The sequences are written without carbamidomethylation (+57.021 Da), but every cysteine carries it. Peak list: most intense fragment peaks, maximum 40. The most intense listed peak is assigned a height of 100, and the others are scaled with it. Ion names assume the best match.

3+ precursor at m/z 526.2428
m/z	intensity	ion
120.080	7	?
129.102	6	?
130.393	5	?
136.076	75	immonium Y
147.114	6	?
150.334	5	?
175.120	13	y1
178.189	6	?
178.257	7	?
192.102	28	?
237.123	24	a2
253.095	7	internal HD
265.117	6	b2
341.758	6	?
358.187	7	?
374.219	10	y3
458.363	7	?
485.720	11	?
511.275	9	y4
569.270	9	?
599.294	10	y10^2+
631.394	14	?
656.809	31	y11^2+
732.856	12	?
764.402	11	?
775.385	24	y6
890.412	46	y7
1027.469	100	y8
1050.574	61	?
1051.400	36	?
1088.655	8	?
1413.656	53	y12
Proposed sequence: YTDAVHDYTHAQR
Probability: 99%
Other possibilities: -
Calculated mass: 1575.7066 Da | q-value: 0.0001 | From protein: Vacuolar protein sorting-associated protein 51 homolog (LOC113500924, A0A7E5WAK4) | Protein's organism: Trichoplusia ni | Order taken from the database: A4-V5, Y8-T9, A11-Q12

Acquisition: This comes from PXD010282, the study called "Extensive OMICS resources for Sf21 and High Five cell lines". Organisms in this study: Spodoptera frugiperda and Trichoplusia ni. Experimental condition: strain: High Five; material: cells; extract: tryptic peptides, high pH reversed-phase prefractionated; method: MaxQuant Andromeda peak list, HCD FTMS. Enzyme: trypsin. The peak lists were processed by MaxQuant, which moves fragments of known charge to their 1+ m/z.